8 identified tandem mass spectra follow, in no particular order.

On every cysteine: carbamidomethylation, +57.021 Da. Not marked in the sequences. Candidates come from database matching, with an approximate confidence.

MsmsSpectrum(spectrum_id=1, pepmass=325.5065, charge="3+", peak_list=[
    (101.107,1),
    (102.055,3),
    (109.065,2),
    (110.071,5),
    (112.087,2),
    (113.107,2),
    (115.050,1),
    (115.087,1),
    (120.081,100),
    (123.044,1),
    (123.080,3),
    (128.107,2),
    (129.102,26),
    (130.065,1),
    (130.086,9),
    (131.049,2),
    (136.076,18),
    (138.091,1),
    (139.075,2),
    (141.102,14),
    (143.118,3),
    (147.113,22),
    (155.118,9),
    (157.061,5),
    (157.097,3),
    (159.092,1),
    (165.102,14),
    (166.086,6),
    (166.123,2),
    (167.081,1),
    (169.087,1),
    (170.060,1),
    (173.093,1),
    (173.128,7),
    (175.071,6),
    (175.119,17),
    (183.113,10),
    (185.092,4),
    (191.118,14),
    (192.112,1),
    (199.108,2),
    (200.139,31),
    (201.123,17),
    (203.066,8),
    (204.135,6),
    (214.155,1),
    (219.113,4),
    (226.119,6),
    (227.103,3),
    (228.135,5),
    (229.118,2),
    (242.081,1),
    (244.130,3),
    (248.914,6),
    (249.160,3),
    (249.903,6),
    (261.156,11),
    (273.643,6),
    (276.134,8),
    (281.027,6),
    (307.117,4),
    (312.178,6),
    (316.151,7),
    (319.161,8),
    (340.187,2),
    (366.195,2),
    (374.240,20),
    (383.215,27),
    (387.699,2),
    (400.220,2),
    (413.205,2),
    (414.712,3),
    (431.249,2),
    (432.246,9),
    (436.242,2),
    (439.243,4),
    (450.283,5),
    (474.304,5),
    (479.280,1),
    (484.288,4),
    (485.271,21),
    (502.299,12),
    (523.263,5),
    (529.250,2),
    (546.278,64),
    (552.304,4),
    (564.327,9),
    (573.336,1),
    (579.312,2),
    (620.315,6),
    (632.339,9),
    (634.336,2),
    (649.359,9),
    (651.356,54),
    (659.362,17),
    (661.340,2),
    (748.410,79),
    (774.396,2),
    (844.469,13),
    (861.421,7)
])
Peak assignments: 110.071 [imm(H)], 112.087 [imm(R-NH3)], 136.076 [imm(Y)], 173.128 [a2], 175.119 [y1], 183.113 [b2-H2O], 192.112 [y3^2], 201.123 [b2], 273.643 [y4^2], 312.178 [y2], 316.151 [b3], 383.215 [y3], 387.699 [y6^2], 529.250 [y4-NH3], 546.278 [y4], 659.362 [y5], 774.396 [y6], 861.421 [y7]
Shortlist:
* LSDIYAHR, probability 99%
Modifications: none
Calculated mass: 973.4981 Da

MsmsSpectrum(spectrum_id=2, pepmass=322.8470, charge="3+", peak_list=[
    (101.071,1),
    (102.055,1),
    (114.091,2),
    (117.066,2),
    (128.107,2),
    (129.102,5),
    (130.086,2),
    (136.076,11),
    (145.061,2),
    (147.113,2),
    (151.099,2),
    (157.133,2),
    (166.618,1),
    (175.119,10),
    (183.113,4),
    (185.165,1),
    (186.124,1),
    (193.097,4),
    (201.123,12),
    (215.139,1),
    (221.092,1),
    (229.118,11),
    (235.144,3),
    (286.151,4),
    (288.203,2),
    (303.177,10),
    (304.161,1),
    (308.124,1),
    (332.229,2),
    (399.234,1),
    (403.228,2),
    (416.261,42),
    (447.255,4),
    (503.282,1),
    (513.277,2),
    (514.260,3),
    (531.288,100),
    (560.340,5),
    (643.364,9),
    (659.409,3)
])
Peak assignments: 117.066 [a2], 129.102 [y1-H2O], 130.086 [y1-NH3], 136.076 [imm(Y)], 145.061 [b2], 147.113 [y1], 166.618 [y3^2], 308.124 [b3], 332.229 [y3], 403.228 [y7-NH3^2], 447.255 [y4], 560.340 [y5], 659.409 [y6]
Shortlist:
* SGYVLDGKK, probability 90%
Modifications: none
Calculated mass: 965.5182 Da

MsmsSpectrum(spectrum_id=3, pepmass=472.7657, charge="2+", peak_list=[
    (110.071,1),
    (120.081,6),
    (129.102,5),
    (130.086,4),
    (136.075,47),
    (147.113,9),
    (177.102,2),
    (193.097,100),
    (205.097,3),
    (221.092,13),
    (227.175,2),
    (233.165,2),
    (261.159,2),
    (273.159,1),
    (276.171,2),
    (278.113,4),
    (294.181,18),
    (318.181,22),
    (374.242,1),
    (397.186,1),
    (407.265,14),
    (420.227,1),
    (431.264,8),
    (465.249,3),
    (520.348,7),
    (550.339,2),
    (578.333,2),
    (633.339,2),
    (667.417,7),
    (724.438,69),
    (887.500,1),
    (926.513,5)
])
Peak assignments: 120.081 [imm(F)], 129.102 [y1-H2O], 130.086 [y1-NH3], 136.075 [imm(Y)], 147.113 [y1], 177.102 [internal-GF-CO], 193.097 [a2], 205.097 [internal-GF], 221.092 [b2], 227.175 [internal-IL], 233.165 [internal-FI-CO], 261.159 [internal-FI], 276.171 [y2-H2O], 278.113 [b3], 294.181 [y2], 318.181 [internal-GFI], 374.242 [internal-FIL], 407.265 [y3], 431.264 [internal-GFIL], 520.348 [y4], 633.339 [b6-H2O], 667.417 [y5], 724.438 [y6], 887.500 [y7]
Shortlist:
* GYGFILFK, probability 99%
Modifications: none
Calculated mass: 943.5167 Da

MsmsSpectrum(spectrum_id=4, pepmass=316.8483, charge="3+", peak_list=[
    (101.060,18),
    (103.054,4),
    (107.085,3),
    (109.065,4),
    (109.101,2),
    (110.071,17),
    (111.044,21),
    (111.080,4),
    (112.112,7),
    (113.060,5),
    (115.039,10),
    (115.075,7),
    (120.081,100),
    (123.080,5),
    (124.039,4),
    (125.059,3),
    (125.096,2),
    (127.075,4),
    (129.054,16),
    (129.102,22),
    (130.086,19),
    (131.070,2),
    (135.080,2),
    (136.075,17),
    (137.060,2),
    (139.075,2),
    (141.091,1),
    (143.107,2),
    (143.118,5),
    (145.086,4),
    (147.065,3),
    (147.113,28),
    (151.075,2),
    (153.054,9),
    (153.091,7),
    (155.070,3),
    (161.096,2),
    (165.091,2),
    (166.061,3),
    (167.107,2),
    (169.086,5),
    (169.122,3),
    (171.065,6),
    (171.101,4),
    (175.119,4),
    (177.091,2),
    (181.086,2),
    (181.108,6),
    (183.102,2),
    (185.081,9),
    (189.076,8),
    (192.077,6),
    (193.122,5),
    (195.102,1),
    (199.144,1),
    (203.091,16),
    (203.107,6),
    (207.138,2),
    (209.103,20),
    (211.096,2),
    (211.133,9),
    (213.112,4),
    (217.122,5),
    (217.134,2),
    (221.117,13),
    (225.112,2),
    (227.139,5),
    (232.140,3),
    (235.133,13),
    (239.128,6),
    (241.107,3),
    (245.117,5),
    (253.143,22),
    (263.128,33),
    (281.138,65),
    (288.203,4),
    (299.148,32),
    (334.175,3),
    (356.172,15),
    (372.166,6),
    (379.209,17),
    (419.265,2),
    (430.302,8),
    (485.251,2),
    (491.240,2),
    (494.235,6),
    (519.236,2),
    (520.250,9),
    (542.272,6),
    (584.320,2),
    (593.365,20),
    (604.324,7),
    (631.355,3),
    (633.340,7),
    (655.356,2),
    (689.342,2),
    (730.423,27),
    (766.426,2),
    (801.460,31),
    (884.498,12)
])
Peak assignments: 110.071 [imm(H)], 120.081 [imm(F)], 129.102 [y1-H2O], 130.086 [y1-NH3], 136.075 [imm(Y)], 147.113 [y1], 334.175 [internal-YLG], 356.172 [b3], 372.166 [internal-AHY], 430.302 [y4], 485.251 [internal-AHYL], 491.240 [a4], 519.236 [b4], 593.365 [y5], 689.342 [b6], 730.423 [y6], 801.460 [y7]
Shortlist:
* FAHYLGIK, probability 99%
Modifications: none
Calculated mass: 947.5229 Da

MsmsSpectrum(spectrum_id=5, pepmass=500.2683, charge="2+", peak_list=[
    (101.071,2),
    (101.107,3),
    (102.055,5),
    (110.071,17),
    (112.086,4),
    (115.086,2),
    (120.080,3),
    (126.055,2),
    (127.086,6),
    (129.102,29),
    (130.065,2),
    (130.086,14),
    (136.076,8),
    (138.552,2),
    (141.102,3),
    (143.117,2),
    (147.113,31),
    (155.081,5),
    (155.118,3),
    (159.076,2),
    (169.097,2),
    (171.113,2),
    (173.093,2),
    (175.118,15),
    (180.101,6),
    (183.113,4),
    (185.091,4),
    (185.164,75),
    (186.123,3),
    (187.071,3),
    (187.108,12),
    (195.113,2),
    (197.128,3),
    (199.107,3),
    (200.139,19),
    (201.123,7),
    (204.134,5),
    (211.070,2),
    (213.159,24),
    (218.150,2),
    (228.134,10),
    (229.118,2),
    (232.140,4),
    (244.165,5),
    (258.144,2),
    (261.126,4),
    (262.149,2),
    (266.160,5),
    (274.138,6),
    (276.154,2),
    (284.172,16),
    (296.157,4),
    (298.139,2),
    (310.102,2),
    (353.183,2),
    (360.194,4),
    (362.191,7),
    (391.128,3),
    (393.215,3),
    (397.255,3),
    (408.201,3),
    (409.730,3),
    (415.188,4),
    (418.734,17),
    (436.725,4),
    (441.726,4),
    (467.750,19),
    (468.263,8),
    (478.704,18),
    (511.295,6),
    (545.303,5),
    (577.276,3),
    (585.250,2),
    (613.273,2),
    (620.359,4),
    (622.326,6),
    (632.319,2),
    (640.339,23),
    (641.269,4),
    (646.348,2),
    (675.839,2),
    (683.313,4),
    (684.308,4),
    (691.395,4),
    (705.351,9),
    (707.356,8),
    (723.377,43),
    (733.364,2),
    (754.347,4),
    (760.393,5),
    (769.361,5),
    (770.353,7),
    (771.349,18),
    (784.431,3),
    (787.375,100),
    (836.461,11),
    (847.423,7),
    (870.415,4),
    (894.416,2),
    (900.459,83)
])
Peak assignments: 101.107 [imm(K)], 102.055 [imm(E)], 110.071 [imm(H)], 129.102 [y1-H2O], 130.086 [y1-NH3], 147.113 [y1], 185.164 [a2], 200.139 [internal-NI-CO], 213.159 [b2], 228.134 [internal-NI], 261.126 [internal-LM[Oxidation]], 266.160 [y2-H2O], 284.172 [y2], 360.194 [b3], 391.128 [internal-M[Oxidation]EN], 397.255 [y3], 441.726 [y7-H2O^2], 511.295 [y4], 622.326 [y5-H2O], 640.339 [y5], 723.377 [y6-CH4SO], 769.361 [y6-H2O], 770.353 [y6-NH3], 787.375 [y6], 836.461 [y7-CH4SO], 900.459 [y7]
Shortlist:
* VLM[Oxidation]ENIHK, probability 99%
Modifications: oxidation on M3
Calculated mass: 998.5219 Da

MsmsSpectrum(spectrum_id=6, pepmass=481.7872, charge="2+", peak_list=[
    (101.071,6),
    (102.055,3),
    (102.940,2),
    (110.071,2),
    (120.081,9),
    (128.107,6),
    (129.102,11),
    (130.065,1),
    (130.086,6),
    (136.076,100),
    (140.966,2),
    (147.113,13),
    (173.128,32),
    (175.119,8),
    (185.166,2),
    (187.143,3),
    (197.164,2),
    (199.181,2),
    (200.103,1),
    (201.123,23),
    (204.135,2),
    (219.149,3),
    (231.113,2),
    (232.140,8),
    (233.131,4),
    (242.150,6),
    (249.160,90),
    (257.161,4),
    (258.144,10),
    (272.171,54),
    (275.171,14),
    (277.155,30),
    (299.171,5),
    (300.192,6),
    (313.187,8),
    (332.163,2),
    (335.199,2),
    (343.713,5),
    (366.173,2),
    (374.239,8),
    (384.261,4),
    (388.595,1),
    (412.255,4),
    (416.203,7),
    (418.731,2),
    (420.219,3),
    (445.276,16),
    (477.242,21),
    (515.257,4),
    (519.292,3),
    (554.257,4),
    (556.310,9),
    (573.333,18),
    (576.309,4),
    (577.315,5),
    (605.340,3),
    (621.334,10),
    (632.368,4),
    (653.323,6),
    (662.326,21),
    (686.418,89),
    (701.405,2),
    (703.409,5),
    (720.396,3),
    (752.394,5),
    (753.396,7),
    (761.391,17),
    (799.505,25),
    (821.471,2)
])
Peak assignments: 101.071 [imm(Q)], 129.102 [y1-H2O], 130.086 [y1-NH3], 136.076 [imm(Y)], 147.113 [y1], 200.103 [internal-QA], 242.150 [internal-LQ], 249.160 [a2], 257.161 [y2-H2O], 258.144 [y2-NH3], 275.171 [y2], 277.155 [b2], 299.171 [internal-QAV], 313.187 [internal-LQA], 335.199 [y6-NH3^2], 343.713 [y6^2], 374.239 [y3], 412.255 [internal-LQAV], 445.276 [y4], 556.310 [y5-NH3], 573.333 [y5], 686.418 [y6], 799.505 [y7]
Shortlist:
* YLLQAVQK, probability 99%
Modifications: none
Calculated mass: 961.5597 Da

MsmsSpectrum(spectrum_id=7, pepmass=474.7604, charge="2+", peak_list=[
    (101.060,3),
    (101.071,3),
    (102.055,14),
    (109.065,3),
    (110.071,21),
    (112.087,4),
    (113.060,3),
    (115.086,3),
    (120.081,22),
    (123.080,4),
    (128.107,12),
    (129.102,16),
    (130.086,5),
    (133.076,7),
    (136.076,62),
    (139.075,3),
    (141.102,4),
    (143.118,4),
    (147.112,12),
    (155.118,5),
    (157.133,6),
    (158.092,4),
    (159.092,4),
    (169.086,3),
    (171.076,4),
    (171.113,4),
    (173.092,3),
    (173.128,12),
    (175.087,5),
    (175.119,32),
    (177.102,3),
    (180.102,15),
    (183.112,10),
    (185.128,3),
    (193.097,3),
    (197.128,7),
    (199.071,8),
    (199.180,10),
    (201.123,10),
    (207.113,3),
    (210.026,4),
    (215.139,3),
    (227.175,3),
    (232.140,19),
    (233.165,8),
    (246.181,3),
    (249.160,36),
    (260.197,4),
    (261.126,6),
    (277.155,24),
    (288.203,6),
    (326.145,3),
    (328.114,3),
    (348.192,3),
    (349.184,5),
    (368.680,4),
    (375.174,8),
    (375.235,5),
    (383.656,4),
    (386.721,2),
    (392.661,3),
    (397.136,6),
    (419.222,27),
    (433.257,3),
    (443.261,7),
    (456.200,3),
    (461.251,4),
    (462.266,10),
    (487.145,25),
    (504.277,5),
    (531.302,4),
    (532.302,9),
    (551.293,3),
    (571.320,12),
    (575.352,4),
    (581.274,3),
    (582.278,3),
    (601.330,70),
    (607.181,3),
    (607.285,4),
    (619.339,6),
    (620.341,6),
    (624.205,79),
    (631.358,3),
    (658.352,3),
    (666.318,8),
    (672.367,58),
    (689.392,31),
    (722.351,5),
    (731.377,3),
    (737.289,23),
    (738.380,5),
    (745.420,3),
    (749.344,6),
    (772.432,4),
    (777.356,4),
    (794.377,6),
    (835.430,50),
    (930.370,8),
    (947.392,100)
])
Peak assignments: 102.055 [imm(E)], 112.087 [imm(R-NH3)], 136.076 [imm(Y)], 158.092 [y1-NH3], 175.119 [y1], 249.160 [a2], 277.155 [b2], 288.203 [y2], 348.192 [b3], 375.235 [y3], 504.277 [y4], 601.330 [y5], 672.367 [y6], 835.430 [y7]
Shortlist:
* IYAPESLR, probability 99%
Modifications: none
Calculated mass: 947.5076 Da

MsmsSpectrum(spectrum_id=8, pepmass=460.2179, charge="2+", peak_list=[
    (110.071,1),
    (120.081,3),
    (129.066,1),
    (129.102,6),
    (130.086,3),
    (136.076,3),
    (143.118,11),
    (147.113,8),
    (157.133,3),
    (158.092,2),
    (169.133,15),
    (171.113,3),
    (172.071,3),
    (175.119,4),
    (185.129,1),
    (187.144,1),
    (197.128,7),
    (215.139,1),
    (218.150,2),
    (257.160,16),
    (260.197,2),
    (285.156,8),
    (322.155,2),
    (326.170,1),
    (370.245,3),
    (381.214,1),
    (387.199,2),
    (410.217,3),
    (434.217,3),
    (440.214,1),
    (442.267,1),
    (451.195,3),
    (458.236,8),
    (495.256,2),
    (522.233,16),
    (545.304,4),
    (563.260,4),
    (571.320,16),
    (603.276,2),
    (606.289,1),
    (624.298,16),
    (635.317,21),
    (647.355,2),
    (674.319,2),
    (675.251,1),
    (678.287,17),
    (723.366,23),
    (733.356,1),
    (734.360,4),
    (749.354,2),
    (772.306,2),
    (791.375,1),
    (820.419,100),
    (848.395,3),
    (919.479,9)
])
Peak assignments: 129.066 [b2], 158.092 [y1-NH3], 175.119 [y1], 434.217 [y3], 563.260 [y4], 678.287 [y5], 791.375 [y6], 848.395 [y7]
Shortlist:
* AGIDEVCR, probability 90%
Modifications: only the fixed ones
Calculated mass: 918.4229 Da

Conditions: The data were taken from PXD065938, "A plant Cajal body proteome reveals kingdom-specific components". The analysed material came from Nicotiana benthamiana. The sample was digested using trypsin. Where isotope peaks gave a fragment's charge, it was converted to its singly charged m/z.